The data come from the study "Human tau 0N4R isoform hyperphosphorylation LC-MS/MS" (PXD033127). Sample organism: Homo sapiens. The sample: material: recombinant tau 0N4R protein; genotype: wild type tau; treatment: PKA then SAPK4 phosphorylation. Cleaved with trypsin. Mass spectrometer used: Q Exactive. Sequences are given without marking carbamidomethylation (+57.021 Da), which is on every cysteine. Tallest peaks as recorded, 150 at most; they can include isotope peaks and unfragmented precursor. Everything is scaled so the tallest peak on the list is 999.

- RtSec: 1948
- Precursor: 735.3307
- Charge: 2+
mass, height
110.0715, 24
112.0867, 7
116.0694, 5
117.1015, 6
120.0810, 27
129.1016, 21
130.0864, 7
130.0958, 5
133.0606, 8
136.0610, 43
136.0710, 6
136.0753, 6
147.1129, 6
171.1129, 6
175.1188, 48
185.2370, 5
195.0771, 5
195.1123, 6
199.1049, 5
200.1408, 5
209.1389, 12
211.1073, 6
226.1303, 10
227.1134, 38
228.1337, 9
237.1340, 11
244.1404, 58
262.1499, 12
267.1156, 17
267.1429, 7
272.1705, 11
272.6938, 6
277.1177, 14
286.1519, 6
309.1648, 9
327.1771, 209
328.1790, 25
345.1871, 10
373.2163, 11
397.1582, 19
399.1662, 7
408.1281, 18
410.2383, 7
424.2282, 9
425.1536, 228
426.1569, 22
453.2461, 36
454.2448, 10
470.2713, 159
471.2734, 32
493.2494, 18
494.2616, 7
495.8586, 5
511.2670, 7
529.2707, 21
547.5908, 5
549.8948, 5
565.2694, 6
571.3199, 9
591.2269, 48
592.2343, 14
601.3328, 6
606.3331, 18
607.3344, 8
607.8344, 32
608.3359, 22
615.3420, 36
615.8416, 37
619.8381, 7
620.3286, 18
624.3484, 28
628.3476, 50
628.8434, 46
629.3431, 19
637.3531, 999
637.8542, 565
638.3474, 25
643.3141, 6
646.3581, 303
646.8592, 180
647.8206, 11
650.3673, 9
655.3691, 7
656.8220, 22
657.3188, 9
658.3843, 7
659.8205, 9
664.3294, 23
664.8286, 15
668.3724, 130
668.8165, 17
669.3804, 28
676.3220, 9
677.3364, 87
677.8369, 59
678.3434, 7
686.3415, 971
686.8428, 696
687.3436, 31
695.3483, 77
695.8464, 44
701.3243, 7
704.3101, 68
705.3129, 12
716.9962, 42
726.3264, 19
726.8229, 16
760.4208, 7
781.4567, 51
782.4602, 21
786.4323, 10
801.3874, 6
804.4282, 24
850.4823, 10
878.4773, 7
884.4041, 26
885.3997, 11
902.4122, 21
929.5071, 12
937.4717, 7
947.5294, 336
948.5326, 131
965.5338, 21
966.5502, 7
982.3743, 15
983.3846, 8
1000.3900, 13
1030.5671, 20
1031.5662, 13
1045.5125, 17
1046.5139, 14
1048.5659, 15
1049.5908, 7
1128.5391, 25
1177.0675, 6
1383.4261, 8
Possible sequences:
#1 SRT(+79.97)PS(+79.97)LPTPPTR	0.99
PTMs: phosphorylation on T3 and phosphorylation on S5
Formula: C56H98N18O24P2
Precursor mass error: -0.6 ppm
Share of listed intensity explained: 51%
Cleavages seen: 8 of 11
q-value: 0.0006
Protein match: Microtubule-associated protein tau (MAPT, P10636)
Protein positions: 527-538
Taxon: Homo sapiens
Stretches of unproven order: S1-R2, P4-S5, P10-T11
Fragment annotation:
112.0867,immonium R-NH3
175.1188,y1
195.1123,int PP
226.1303,b2-H2O
227.1134,b2-NH3
244.1404,b2
327.1771,b3-H3PO4
328.1790,b3-H3PO4 isotope
373.2163,y3
397.1582,a3
408.1281,b3-NH3
424.2282,b4-H3PO4
425.1536,b3
426.1569,b3 isotope
453.2461,y4-NH3
470.2713,y4
471.2734,y4 isotope
494.2616,int PTPPT
571.3199,y5
591.2269,b5-H3PO4
592.2343,b5-H3PO4 isotope
650.3673,y6-H2O
668.3724,y6
669.3804,y6 isotope
686.3415,p-H3PO4 2+
686.8428,p-H3PO4 2+ isotope
687.3436,p-H3PO4 2+ 2nd isotope
704.3101,b6-H3PO4
705.3129,b6-H3PO4 isotope
726.3264,p-H2O 2+
726.8229,p-H2O 2+ isotope
781.4567,y7
782.4602,y7 isotope
850.4823,y8-H3PO4
902.4122,b8-H3PO4
947.5294,y9-H3PO4
948.5326,y9-H3PO4 isotope
982.3743,b8-H2O
983.3846,b8-H2O isotope
1000.3900,b8
1045.5125,y9
1046.5139,y9 isotope
1128.5391,y10-H3PO4